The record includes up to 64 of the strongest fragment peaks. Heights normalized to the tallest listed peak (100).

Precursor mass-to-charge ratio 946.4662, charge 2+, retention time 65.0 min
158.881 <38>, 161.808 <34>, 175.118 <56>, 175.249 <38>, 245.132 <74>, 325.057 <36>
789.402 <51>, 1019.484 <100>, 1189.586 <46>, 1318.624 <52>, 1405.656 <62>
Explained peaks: y1 (175.12); b2 (245.13); y6 (789.40); y8 (1019.48); y10 (1189.59); y11 (1318.62); y12 (1405.66)
Peptide: LMIESEGITENVQSWR
Estimated confidence: fairly confident
Close rivals: none close
Mods: none | Intensity explained: 75% | Cleavages seen: 7 of 15 | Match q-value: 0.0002 | Protein match: Zn(2)-C6 fungal-type domain-containing protein (ASPBRDRAFT_54896, A0A1L9UJ56) | Taxon: Aspergillus brasiliensis | Residues whose order the peaks leave open: L1-M2, I3-E4, G7-I8, T9-E10, N11-W15

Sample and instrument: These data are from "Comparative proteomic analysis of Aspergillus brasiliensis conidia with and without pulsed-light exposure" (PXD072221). Derived from Aspergillus brasiliensis CBS 101740. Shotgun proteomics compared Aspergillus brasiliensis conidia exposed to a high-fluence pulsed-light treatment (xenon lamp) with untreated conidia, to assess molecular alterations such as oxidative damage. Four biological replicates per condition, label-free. The sample: strain: CBS 101740; material: conidia; treatment: untreated control; dose: 0 J/cm2. The enzyme used for digestion was trypsin. Acquisition instrument: Q Exactive HF.